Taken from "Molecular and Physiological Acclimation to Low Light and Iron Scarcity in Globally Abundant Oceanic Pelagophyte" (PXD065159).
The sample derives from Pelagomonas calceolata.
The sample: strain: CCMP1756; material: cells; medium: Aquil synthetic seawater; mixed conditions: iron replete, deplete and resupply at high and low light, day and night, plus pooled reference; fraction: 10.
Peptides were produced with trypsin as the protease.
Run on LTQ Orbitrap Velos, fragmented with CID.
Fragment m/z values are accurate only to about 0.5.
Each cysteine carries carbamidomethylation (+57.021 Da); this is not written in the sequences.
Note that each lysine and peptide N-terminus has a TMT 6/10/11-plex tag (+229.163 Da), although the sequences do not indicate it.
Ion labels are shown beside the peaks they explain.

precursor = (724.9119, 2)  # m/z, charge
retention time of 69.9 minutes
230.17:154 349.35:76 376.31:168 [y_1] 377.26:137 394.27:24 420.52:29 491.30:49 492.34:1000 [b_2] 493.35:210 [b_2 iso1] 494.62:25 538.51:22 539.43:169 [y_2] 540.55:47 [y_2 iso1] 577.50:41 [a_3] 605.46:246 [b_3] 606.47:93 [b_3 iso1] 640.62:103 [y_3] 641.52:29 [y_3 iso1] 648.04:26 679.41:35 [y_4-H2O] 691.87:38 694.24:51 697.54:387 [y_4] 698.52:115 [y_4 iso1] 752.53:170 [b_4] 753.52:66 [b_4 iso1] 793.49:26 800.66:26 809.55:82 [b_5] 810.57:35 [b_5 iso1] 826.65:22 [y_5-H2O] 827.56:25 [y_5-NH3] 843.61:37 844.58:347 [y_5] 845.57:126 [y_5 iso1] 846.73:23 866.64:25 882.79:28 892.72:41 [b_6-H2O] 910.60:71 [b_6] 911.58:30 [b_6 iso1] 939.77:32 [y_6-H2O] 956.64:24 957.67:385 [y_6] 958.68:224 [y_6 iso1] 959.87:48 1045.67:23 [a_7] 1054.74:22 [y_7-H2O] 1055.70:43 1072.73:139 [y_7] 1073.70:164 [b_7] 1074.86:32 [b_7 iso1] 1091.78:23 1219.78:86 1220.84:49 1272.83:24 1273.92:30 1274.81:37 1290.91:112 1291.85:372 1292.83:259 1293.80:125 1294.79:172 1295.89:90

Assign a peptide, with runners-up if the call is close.
FDLFGTYK - secure

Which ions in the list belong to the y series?
y1, y2, y3, y4, y5, y6 and y7.

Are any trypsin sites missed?
It has none.